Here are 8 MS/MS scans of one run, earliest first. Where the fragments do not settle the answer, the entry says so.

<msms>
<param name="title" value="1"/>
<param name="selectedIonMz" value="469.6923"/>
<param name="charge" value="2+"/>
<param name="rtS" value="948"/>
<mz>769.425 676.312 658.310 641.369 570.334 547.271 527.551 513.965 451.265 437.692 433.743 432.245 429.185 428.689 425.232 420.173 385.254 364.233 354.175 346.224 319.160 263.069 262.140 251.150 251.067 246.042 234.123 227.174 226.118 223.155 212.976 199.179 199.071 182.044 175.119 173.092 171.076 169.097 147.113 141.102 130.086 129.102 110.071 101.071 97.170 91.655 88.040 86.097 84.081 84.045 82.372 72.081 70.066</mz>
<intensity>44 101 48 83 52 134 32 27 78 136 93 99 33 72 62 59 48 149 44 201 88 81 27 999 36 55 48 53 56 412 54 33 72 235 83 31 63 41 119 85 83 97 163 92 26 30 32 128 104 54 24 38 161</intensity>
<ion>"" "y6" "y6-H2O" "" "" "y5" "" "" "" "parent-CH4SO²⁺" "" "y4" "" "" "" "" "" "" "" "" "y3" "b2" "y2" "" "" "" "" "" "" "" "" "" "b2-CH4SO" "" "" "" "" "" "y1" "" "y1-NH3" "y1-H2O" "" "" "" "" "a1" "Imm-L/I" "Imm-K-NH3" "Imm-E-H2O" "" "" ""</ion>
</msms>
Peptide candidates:
- DM[+15.9949]EDLGDK - 0.99
Calculated monoisotopic mass: 937.3699 Da; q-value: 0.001; Protein: CDGSH iron-sulfur domain-containing protein 1 (CISD1, Q3ZBU2); Specificity: one end was not made by the enzyme; Order taken from the database: D1-M2

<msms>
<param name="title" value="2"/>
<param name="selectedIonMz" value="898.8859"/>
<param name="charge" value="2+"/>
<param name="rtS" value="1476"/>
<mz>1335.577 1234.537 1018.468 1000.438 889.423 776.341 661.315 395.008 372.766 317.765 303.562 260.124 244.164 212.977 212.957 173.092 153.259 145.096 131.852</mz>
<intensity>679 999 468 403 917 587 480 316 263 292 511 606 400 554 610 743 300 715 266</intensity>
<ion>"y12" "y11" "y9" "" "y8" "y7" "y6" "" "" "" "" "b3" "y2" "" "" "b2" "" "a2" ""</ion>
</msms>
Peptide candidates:
- TASSDTSEELN[+0.9840]SQDSPK - 0.98
Calculated monoisotopic mass: 1795.7596 Da; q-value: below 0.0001; Protein: Na(+)/H(+) exchange regulatory cofactor NHE-RF1 (NHERF1, Q3SZK8); Order taken from the database: T1-A2, S4-D5, S7-E8, S12-S15, P16-K17

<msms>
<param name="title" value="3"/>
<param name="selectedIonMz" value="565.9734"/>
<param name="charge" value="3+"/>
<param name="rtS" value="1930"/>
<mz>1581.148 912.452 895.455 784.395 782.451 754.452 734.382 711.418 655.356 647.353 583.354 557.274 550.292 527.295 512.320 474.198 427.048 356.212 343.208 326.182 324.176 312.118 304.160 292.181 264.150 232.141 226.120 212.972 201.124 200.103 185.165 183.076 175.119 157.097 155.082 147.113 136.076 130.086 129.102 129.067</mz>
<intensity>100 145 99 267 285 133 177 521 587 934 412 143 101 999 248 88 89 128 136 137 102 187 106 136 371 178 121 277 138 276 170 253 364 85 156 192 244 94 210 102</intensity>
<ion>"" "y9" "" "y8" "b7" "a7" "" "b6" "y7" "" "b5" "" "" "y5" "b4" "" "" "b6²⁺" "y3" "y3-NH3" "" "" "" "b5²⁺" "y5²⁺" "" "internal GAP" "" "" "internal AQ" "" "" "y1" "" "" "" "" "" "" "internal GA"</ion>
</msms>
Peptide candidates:
- RLELAQAQEGAPSPAR picked at isotope +2 - 0.99
Calculated monoisotopic mass: 1692.8907 Da; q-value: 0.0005; Protein: KN motif and ankyrin repeat domains 3 (KANK3, E1BNU3); Order taken from the database: R1-L4, G10-A11, P12-S13, P14-A15

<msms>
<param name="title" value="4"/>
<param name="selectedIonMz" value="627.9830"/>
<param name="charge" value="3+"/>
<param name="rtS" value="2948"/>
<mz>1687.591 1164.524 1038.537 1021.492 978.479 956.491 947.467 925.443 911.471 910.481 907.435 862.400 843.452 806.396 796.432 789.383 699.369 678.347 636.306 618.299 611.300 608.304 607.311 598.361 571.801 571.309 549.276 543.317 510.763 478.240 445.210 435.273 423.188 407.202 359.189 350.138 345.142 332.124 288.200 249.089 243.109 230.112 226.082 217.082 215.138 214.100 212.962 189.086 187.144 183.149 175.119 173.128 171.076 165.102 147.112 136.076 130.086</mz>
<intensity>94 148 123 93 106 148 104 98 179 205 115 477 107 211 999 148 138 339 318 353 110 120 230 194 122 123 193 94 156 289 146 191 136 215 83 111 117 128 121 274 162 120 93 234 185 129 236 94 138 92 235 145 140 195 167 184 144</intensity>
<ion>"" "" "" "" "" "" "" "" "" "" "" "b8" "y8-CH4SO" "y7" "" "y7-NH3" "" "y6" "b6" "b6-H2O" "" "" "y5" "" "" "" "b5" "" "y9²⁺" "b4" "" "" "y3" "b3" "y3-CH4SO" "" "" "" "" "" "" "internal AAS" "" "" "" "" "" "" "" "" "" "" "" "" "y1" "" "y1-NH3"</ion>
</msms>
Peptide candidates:
- [+27.9949]-HLQAASPELTQAAIM[+15.9949]EK - 0.90
Calculated monoisotopic mass: 1880.9302 Da; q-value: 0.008; Protein: Aromatic-L-amino-acid decarboxylase (DDC, A5PJV5); Order taken from the database: H1-Q3, P7-E8, L9-T10, A13-I14, M15-E16

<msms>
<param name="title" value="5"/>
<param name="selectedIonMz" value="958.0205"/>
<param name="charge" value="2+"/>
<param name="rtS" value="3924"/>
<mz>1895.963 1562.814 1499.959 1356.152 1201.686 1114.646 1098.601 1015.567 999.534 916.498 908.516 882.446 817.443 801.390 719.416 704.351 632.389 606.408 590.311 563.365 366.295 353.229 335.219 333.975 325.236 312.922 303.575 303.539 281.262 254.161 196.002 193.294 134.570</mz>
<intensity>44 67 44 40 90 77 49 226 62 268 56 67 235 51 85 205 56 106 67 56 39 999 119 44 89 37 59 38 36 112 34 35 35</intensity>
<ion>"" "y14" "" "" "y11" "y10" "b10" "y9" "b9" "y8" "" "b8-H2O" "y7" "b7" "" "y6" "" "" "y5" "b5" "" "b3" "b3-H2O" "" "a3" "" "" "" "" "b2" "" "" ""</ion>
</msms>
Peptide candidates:
- RPVPLC[+47.9847]SVVVINSQLDK - 0.90
Calculated monoisotopic mass: 1914.0244 Da; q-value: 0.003; Protein: Acyl-coenzyme A thioesterase THEM4 (THEM4, A1A4L1); Order taken from the database: R1-P2, P4-L5, S13-K17

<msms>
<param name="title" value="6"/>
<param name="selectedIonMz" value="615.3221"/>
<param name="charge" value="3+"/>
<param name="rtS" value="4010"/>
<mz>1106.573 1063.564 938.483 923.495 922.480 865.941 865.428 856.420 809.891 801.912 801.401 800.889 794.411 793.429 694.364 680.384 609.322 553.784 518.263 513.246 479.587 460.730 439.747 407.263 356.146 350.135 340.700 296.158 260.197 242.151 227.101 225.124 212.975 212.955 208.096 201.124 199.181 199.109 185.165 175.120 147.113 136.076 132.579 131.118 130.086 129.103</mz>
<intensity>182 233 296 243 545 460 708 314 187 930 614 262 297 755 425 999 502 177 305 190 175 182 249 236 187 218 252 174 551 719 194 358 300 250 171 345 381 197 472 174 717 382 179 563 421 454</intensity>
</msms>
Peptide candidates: unidentified

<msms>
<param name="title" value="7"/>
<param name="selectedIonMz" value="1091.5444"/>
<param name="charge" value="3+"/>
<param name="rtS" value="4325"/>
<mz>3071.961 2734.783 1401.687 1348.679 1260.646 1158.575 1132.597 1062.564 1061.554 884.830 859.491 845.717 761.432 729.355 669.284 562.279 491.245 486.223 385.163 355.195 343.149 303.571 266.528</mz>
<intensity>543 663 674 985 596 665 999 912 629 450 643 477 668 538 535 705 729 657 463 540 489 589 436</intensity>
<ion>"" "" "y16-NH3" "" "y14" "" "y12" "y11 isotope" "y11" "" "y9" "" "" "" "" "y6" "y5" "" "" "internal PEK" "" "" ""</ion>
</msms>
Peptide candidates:
- EVELNELEPEKQPMNAASGAAMAVVVAGGTEK picked at isotope +3 - 0.55
- something else - 0.45

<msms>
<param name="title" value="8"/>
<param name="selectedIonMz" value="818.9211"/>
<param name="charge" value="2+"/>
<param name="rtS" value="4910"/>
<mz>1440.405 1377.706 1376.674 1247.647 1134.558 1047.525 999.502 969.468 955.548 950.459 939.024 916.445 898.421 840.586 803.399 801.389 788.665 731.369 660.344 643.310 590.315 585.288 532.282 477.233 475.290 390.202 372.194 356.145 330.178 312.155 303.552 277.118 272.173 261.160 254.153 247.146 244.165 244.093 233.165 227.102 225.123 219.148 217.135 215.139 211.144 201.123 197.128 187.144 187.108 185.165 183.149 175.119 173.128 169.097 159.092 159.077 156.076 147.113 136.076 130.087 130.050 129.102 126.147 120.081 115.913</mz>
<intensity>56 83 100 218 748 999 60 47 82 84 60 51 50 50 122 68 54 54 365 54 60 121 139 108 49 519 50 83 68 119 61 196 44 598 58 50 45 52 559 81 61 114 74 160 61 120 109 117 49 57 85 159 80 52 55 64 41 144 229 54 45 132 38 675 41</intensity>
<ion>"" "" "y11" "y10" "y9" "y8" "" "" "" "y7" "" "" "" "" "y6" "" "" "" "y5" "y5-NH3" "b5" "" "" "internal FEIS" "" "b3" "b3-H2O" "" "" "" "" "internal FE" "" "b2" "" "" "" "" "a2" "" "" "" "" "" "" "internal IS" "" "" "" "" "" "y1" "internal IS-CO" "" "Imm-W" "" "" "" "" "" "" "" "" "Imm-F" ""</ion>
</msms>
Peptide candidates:
- LFEISPFE[+14.0157]PWTTR - 0.90
Calculated monoisotopic mass: 1635.8297 Da; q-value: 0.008; Protein: NADH dehydrogenase [ubiquinone] 1 alpha subcomplex subunit 9, mitochondrial (NDUFA9, P34943); Order taken from the database: L1-F2, P9-T12

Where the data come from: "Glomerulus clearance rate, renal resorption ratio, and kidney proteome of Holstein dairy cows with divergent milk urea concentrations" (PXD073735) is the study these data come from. Species of origin: Bos taurus. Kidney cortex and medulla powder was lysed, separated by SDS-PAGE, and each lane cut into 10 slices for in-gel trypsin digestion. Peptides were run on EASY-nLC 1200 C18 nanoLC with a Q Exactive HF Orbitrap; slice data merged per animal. Recorded for this sample: strain: German Holstein; material: kidney cortex and medulla; medium: total mixed ration, 15% crude protein. The protein sample was treated with trypsin for digestion. Data acquired on Q Exactive HF.